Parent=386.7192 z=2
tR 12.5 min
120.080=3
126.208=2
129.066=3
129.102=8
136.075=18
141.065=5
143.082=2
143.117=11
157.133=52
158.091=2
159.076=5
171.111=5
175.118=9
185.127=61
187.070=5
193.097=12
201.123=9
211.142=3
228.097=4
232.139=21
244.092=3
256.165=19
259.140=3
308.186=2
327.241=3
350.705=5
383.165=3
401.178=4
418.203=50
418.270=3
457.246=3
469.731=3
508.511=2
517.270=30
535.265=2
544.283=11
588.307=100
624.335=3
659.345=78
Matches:
#1 IAAVGEGR: 99%
Modifications: none
Monoisotopic mass: 771.4239 Da
Explained intensity: 81%
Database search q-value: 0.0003
Protein: Actin-interacting protein 1 (unc-78, Q11176)
Protein positions: 118-125
Marked peaks:
143.082: AA internal
143.117: AV-CO internal
157.133: a(2)
158.091: y(1)-NH3
159.076: GE-CO internal
171.111: AV internal
175.118: y(1)
185.127: b(2)
187.070: GE internal
232.139: y(2)
244.092: GEG internal
256.165: b(3)
259.140: y(5) 2+
401.178: y(4)-NH3
418.203: y(4)
517.270: y(5)
588.307: y(6)
659.345: y(7)

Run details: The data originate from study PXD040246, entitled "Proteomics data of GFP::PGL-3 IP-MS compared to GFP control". The biological source of the sample is Caenorhabditis elegans. Sample details: material: embryos; treatment: heat stress (26 °C); extract: GFP-Trap immunoprecipitation. Proteins were subjected to digestion with trypsin. Peptides were fragmented with HCD and the spectra were recorded on Orbitrap Exploris 480.